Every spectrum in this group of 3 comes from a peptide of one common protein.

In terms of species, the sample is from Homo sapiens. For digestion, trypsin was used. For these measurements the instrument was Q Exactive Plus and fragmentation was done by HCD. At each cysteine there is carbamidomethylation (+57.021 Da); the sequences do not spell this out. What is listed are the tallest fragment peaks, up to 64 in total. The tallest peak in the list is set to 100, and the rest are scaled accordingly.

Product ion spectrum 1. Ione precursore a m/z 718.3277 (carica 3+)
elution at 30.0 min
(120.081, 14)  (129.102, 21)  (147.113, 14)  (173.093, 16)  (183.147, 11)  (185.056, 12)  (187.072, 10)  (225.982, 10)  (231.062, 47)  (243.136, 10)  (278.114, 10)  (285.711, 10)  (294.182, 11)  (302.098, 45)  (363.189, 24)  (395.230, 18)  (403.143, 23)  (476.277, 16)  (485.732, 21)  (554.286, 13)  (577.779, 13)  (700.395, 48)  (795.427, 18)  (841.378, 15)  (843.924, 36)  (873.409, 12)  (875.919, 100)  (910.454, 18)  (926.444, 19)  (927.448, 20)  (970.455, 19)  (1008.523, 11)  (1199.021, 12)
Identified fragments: 147.113 [y1 +K], 294.182 [y2 +F], 395.230 [y3 +T], 795.427 [y7], 910.454 [y8 +D], 577.779 [y10++ +PM(ox)], 875.919 [y15++], 926.444 [y16++ +T], 231.062 [b2 +DD], 302.098 [b3 +A], 403.143 [b4 +T], 129.102 [y1-H2O], 843.924 [y15-CH4SO++], 173.093 [int AT], 187.072 [int DA], 120.081 [imm. F]
Call: DDATPVRDEPM(ox)DAESITFK, confident, 99%

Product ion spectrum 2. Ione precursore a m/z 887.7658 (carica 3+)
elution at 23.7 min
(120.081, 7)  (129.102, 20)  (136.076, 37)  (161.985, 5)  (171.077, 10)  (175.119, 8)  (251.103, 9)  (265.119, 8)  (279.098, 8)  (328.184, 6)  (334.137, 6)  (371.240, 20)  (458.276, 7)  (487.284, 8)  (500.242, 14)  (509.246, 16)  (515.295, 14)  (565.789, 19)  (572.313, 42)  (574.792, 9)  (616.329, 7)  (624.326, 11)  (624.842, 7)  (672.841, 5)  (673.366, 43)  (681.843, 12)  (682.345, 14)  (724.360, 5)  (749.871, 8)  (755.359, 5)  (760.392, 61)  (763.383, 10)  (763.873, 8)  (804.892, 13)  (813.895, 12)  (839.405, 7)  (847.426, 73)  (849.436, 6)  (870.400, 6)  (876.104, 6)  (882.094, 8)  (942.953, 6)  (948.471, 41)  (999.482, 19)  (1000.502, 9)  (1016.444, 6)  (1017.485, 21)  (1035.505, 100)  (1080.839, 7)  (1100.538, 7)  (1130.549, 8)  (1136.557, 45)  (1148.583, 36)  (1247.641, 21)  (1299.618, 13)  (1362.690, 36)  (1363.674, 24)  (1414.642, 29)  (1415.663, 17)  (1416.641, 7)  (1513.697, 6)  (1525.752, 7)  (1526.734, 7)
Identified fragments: 175.119 [y1 +R], 371.240 [y3 +PV], 458.276 [y4 +S], 515.295 [y5 +G], 572.313 [y6 +G], 673.366 [y7 +T], 948.471 [y10 +TSS], 1136.557 [y12 +TS], 1299.618 [y13 +Y], 1414.642 [y14 +D], 1513.697 [y15 +V], 487.284 [b5], 616.329 [b6 +E], 760.392 [b8 +GS], 847.426 [b9 +S], 1035.505 [b11 +ST], 1148.583 [b12 +L], 574.792 [b12++], 1247.641 [b13 +V], 624.326 [b13++], 1362.690 [b14 +D], 681.843 [b14++], 1525.752 [b15 +Y], 763.383 [b15++], 813.895 [b16++ +T], 328.184 [y7-H2O++], 1017.485 [b11-H2O], 509.246 [b11-H2O++], 1130.549 [b12-H2O], 565.789 [b12-H2O++], 672.841 [b14-H2O++], 804.892 [b16-H2O++], 942.953 [b19-NH3++], 882.094 [parent-NH3+++], 251.103 [int DY-CO], 265.119 [int YT], 279.098 [int DY], 136.076 [imm. Y], 682.345 [b14++ isotope]
Call: KVTGTEGSSSTLVDYTSTSSTGGSPVR, confident, 99%

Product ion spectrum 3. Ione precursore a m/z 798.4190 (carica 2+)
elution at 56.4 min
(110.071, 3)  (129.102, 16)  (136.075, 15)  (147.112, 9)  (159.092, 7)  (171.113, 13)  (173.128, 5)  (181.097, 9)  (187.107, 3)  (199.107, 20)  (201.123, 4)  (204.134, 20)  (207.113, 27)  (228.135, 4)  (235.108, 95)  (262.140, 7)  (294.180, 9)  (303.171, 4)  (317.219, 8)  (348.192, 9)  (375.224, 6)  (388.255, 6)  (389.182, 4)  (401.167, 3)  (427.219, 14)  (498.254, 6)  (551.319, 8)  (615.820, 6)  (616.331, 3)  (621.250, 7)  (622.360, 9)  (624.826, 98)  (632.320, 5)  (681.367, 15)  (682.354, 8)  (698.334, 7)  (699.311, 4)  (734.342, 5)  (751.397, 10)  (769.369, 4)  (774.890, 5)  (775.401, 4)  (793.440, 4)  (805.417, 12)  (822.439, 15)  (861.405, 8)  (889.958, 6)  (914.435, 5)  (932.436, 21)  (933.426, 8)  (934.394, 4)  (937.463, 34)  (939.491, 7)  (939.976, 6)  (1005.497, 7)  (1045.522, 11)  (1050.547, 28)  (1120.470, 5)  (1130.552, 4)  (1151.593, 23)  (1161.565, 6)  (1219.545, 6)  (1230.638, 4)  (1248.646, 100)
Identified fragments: 147.112 [y1 +K], 204.134 [y2 +G], 317.219 [y3 +I], 388.255 [y4 +A], 551.319 [y5 +Y], 622.360 [y6 +A], 751.397 [y7 +E], 822.439 [y8 +A], 937.463 [y9 +D], 1050.547 [y10 +I], 1151.593 [y11 +T], 1248.646 [y12 +P], 624.826 [y12++], 681.367 [y13++ +I], 235.108 [b2 +YA], 348.192 [b3 +I], 1045.522 [b10], 129.102 [y1-H2O], 187.107 [y2-NH3], 1230.638 [y12-H2O], 615.820 [y12-H2O++], 207.113 [a2], 171.113 [int IG], 181.097 [int PT-H2O], 199.107 [int PT], 427.219 [int PTID], 498.254 [int PTIDA], 136.075 [imm. Y]
Call: YAIPTIDAEAYAIGK, confident, 99%

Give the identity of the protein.
E3 ubiquitin-protein ligase RBBP6 (RBBP6, Q7Z6E9).